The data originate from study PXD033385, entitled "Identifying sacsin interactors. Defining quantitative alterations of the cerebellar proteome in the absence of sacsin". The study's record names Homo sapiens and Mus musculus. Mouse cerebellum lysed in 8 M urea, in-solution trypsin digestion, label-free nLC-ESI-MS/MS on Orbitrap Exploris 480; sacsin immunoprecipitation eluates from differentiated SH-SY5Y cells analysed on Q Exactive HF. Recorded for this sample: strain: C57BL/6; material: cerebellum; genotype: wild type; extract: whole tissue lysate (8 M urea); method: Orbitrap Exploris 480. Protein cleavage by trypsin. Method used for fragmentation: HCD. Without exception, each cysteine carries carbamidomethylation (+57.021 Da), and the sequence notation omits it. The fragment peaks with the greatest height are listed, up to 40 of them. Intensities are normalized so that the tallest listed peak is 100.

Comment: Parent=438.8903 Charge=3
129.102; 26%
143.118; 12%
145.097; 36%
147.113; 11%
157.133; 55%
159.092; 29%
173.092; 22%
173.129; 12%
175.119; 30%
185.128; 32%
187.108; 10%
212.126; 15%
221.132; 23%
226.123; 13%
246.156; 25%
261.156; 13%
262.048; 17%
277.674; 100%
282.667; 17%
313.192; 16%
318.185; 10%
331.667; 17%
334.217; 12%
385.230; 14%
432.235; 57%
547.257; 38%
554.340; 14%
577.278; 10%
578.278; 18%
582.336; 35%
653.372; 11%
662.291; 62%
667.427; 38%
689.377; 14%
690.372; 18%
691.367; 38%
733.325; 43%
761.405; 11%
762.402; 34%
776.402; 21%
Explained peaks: 175.119: y1 +R | 246.156: y2 +A | 432.235: y3 +W | 547.257: y4 +D | 662.291: y5 +D | 733.325: y6 +A | 582.336: b6 | 653.372: b7 +A | 226.123: b5-H2O^2 | 282.667: b6-H2O^2 | 318.185: b7-H2O^2 | 554.340: a6 | 159.092: imm. W
What it could be:
1. TGRGPLADDWAR (99%)
Modifications: none
Calculated monoisotopic mass: 1313.6476 Da
Explained intensity: 37%
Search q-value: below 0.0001
Taxon: Mus musculus
Precursor neutral mass: 1313.649 Da
Order not fixed by the main ion series: T1-L6